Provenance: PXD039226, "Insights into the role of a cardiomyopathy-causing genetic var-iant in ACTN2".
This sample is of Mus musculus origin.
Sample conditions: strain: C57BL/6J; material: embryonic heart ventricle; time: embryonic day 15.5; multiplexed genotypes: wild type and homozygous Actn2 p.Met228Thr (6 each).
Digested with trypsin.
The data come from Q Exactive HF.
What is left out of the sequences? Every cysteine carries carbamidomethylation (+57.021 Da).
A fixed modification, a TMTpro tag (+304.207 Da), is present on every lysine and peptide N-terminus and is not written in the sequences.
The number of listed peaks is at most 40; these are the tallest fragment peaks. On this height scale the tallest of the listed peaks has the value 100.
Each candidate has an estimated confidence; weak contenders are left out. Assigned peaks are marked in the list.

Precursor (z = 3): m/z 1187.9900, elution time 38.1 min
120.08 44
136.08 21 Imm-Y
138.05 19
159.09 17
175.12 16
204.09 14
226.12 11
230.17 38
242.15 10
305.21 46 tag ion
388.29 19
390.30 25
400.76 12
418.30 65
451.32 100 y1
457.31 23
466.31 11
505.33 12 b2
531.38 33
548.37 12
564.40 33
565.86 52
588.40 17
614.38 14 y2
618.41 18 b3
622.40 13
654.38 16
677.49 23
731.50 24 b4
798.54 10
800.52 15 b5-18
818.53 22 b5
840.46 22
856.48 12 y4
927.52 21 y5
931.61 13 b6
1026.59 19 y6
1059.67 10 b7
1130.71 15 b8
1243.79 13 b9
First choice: TVLLSLQALLAAAEPDDPQDAVVANQYK
Match confidence: 90%
Calculated mass: 3560.9587 Da; Precursor mass error: -3.0 ppm; Cleavages seen: 13 of 27; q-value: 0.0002; Protein: Ubiquitin-conjugating enzyme E2 K (Ube2k, P61087); Residues the ladder does not order: T1-V2, L10-V22, N25-Q26